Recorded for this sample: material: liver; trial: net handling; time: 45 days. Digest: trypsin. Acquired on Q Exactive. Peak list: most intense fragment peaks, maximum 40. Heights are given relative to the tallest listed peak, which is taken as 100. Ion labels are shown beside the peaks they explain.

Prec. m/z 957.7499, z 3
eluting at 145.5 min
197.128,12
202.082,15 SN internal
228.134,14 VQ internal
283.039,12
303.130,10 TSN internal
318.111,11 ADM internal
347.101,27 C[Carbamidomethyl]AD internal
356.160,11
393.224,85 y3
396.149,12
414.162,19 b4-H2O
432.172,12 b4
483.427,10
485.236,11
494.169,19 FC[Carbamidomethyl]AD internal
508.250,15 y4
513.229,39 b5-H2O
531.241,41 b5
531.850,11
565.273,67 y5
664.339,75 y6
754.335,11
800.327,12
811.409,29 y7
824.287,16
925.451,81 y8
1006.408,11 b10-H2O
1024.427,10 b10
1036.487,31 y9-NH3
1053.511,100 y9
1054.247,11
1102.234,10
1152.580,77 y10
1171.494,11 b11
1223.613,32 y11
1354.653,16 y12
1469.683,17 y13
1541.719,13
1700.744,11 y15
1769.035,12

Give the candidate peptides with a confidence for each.
- ETSNVYDGSAFC[Carbamidomethyl]ADMAVQNFVGDAFR | very high, 99%

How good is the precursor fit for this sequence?
The computed m/z is 957.7498; the error is therefore +0.1 ppm.

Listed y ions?
y3, y4, y5, y6, y7, y8, y9, y10, y11, y12, y13 and y15.

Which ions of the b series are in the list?
b4, b5, b10 and b11.

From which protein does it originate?
Urocanate hydratase (UROC1, A0A671W113), residues 594 to 619.